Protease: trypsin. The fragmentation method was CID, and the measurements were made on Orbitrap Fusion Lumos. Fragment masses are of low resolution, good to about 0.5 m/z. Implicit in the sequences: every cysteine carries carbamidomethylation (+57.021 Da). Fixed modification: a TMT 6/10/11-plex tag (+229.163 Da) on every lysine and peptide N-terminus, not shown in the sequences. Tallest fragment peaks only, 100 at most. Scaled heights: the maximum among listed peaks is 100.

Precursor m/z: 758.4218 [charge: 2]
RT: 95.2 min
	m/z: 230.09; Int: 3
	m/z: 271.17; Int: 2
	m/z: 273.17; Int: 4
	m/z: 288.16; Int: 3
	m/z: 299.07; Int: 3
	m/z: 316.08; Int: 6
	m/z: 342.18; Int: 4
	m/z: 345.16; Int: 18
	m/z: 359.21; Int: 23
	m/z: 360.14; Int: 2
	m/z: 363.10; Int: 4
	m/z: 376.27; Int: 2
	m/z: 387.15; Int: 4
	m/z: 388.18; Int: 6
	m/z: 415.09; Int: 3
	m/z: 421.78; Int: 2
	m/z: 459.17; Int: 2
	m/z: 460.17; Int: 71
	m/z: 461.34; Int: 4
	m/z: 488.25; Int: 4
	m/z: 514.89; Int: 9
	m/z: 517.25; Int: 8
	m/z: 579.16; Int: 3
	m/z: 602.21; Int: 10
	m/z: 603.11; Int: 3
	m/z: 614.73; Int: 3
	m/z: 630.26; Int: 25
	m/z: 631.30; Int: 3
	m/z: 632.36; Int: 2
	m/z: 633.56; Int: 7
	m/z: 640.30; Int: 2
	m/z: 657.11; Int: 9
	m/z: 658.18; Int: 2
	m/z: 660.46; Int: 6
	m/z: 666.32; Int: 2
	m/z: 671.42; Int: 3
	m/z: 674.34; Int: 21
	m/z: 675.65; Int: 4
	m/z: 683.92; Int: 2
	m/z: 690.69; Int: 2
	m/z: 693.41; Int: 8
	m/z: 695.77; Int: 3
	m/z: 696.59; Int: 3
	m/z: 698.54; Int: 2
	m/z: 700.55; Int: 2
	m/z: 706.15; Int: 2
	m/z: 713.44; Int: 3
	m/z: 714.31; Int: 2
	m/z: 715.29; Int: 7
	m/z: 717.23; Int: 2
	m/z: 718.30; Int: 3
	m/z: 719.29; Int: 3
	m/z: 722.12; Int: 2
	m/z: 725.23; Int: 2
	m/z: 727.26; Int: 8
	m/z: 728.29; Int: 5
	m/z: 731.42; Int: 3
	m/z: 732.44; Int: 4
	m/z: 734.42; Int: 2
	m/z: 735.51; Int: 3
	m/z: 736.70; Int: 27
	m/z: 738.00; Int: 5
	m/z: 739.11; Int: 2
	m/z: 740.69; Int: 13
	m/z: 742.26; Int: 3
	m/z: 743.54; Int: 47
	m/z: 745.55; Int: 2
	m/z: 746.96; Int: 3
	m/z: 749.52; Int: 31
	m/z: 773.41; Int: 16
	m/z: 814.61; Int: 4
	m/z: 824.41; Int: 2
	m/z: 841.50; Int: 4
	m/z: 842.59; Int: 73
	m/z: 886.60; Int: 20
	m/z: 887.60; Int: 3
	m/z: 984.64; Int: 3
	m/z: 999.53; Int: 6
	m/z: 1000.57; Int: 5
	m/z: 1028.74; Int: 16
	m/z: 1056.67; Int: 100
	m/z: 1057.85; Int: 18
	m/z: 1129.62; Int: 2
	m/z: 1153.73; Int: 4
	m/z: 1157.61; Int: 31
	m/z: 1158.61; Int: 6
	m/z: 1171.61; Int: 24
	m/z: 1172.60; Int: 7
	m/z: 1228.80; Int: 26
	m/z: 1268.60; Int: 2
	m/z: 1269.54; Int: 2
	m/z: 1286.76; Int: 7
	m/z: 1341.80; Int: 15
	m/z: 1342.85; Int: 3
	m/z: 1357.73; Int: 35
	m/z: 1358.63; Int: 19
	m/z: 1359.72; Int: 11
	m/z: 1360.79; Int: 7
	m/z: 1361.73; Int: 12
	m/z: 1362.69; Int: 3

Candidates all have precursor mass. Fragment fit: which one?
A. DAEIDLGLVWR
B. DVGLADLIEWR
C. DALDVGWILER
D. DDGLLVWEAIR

Candidate D.

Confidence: very strong
Labelled peaks: 1056.67 y9, 842.59 b6, 460.17 b2, 743.54 b5, 749.52 precursor-H2O^2+, 1157.61 b8, 1228.80 b9, 630.26 b4, 1171.61 y10, 359.21 y3, 674.34 y5, 886.60 y7, 1057.85 y9 isotope, 345.16 b1, 773.41 y6, 1028.74 b7, 1341.80 b10, 602.21 a4, 517.25 b3, 1172.60 y10 isotope, 1158.61 b8 isotope, 999.53 y8, 342.18 y3-NH3, 1153.73 y10-H2O, 488.25 y4, 461.34 b2 isotope, 887.60 y7 isotope, 631.30 b4 isotope, 1342.85 b10 isotope, 288.16 y2, 360.14 y3 isotope, 824.41 b6-H2O